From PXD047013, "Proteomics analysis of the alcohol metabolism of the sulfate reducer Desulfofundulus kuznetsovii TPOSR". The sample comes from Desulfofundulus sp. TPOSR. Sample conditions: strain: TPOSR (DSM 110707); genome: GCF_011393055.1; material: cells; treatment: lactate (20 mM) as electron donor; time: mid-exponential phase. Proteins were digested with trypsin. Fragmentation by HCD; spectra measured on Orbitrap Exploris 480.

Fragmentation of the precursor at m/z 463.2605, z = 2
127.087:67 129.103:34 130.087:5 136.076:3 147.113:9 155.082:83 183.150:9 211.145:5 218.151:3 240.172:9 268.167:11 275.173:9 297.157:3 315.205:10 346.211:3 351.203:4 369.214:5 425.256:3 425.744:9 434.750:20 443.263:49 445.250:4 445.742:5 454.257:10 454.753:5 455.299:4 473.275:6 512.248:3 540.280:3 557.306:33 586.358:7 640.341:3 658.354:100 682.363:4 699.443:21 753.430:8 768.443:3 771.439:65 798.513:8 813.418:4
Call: GPLTNPAGAK [almost certain, 99%]
Chemical formula: C40H68N12O13; Theoretical neutral mass: 924.5029 Da; Share of listed intensity explained: 86%; Backbone bonds with an ion: 9 of 9; Source protein: Anthranilate phosphoribosyltransferase (trpD, A0A1M6HGI6); Location: 179-188; Measured neutral mass: 924.506 Da; Stretches of unproven order: none
Assigned peaks: a2 (127.087) | y1-H2O (129.103) | y1-NH3 (130.087) | y1 (147.113) | b2 (155.082) | int. PL-CO (183.150) | int. PL (211.145) | y2 (218.151) | a3 (240.172) | b3 (268.167) | y3 (275.173) | int. PAGA (297.157) | y4 (346.211) | b4-H2O (351.203) | b4 (369.214) | y9-H2O 2+ (425.744) | y9 2+ (434.750) | y5 (443.263) | parent-H2O 2+ (454.257) | y6-NH3 (540.280) | y6 (557.306) | y7-H2O (640.341) | y7 (658.354) | y8-H2O (753.430) | y8 (771.439)